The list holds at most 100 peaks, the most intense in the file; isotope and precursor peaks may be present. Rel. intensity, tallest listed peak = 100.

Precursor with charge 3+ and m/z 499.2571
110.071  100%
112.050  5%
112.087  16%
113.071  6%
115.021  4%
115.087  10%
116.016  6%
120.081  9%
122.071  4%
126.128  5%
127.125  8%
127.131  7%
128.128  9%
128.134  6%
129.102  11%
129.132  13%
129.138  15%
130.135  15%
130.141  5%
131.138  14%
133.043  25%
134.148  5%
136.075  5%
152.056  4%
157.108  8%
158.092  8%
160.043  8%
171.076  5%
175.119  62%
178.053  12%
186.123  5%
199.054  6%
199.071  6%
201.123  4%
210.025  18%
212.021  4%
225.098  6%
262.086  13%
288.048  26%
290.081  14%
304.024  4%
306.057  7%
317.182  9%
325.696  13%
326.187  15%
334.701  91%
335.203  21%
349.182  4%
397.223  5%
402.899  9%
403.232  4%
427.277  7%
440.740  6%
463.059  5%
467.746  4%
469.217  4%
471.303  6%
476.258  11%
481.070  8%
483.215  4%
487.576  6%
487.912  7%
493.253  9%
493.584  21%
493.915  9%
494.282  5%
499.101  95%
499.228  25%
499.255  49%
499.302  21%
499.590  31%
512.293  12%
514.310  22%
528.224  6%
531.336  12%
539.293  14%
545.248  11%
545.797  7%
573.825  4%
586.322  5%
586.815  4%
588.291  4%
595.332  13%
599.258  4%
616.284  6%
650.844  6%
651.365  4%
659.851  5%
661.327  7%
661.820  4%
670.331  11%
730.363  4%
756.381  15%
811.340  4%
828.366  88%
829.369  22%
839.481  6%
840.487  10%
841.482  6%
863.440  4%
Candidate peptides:
  C[Carbamidomethyl]EVRAPDHSLRR (0.99)
Theoretical neutral mass: 1494.7474 Da; Mass error: +1.4 ppm; Cleavages seen: 6 of 11; Taxon: Mus musculus; Observed mass: 1494.749 Da; Stretches of unproven order: C1-E2, V3-R4, P6-D7, S9-R11
Fragment annotation:
Imm-H: 110.071
Imm-R-NH3: 112.087
a1+: 133.043
y1-H2O+: 157.108
y1-NH3+: 158.092
y1+: 175.119
int(SL): 201.123
int(HS): 225.098
a2+: 262.086
b2+: 290.081
y5-H2O++: 325.696
y5-NH3++: 326.187
y5++: 334.701
y5++ M+1: 335.203
y10+++: 402.899
y10+++ M+1: 403.232
y3-NH3+: 427.277
y7++: 440.740
y8-NH3++: 467.746
y8++: 476.258
b8++: 483.215
parent-H2O+++: 493.253
parent-NH3+++: 493.584
parent-NH3+++ M+1: 493.915
int(HSLR): 494.282
parent+++: 499.255
parent+++ M+1: 499.590
y4-NH3+: 514.310
b4-NH3+: 528.224
y4+: 531.336
b4+: 545.248
y9-NH3++: 545.797
a5+: 588.291
y10-NH3++: 595.332
b5-NH3+: 599.258
b5+: 616.284
y5-NH3+: 651.365
y11-NH3++: 659.851
b11++: 661.327
b7-NH3+: 811.340
b7+: 828.366
b7+ M+1: 829.369
y7-NH3+: 863.440

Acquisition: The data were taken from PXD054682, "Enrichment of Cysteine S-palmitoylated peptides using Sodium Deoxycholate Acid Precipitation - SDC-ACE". The study covers Acyrthosiphon pisum and Mus musculus. Recorded for this sample: material: tissue membrane protein fraction (pooled TMT mix of six tissues); tmt channels: kidney, heart, brain, liver, brown adipose tissue, white adipose tissue (2 replicates each), tissue mixture; extract: SDC-ACE enriched de-palmitoylated peptides; method: TMTpro labelling, high pH RP fractionation, Orbitrap Exploris 480, HCD; fraction: high pH fraction 02. The peptides result from digestion with trypsin. Fragmentation = HCD.